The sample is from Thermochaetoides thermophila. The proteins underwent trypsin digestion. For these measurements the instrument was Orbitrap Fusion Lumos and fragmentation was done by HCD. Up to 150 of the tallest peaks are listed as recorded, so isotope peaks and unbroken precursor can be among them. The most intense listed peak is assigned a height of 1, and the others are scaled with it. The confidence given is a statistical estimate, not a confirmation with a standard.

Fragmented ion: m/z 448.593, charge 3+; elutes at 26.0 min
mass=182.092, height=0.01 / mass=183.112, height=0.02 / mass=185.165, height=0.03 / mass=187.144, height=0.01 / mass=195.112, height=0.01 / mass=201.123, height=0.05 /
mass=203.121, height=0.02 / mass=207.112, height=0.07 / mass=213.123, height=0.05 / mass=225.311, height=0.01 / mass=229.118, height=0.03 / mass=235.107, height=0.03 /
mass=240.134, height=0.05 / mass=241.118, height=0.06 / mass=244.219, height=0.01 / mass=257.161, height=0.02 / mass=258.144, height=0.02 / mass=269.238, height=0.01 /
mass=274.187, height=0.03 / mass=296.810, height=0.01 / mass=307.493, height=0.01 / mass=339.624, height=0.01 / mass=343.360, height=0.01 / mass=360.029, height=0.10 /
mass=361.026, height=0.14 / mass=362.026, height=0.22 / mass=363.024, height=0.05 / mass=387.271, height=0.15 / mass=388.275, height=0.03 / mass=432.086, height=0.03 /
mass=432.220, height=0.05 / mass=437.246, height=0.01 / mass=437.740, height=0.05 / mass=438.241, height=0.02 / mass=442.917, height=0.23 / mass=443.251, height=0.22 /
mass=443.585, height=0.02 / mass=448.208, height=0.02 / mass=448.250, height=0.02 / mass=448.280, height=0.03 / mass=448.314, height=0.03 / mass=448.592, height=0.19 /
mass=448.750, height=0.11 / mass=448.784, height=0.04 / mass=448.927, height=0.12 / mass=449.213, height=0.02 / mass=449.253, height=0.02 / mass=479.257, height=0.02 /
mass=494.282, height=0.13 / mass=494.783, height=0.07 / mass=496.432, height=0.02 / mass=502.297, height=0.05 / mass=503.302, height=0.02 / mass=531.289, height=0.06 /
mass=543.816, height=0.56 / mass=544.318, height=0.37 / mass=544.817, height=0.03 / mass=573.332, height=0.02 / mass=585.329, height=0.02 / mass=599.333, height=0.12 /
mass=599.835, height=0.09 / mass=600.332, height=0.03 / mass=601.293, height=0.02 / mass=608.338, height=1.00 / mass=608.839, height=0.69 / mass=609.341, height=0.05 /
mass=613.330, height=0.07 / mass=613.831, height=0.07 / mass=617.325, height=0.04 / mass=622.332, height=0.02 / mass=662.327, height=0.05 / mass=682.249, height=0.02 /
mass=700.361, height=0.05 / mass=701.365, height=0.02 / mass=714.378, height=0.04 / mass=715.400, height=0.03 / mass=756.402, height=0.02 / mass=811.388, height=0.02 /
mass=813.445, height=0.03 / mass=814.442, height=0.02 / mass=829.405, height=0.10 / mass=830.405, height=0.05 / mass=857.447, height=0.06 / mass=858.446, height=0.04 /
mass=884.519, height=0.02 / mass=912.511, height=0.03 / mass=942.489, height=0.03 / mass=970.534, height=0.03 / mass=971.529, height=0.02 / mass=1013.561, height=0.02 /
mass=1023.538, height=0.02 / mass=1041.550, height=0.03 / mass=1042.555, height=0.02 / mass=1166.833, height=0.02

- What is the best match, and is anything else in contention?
  #1 KEVLTRDDLVR, 0.99

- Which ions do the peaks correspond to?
  int(EV-CO) 201.123
int(EV) 229.118
b2-H2O 240.134
b2-NH3 241.118
y2-NH3 257.161
b2 258.144
y2 274.187
y3 387.271
y3 M+1 388.275
y7++ 437.740
y7++ M+1 438.241
prec-NH3+++ 442.917
int(EVLT) 443.251
prec+++ 448.592
prec+++ M+1 448.927
b8++ 479.257
y8++ 494.282
y8++ M+1 494.783
y4 502.297
y4 M+1 503.302
y9++ 543.816
y9++ M+1 544.318
y9++ M+2 544.817
b10++ 585.329
y10-H2O++ 599.333
y10-H2O++ M+1 599.835
y10-H2O++ M+2 600.332
y10++ 608.338
y10++ M+1 608.839
y10++ M+2 609.341
y5 617.325
y6-NH3 756.402
y7-NH3 857.447
y7-NH3 M+1 858.446
y8-NH3 970.534

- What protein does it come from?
  Mitochondrial respiratory chain complexes assembly protein rca1-like protein (CTHT_0029080, G0S820, Chaetomium thermophilum), residues 882 to 892.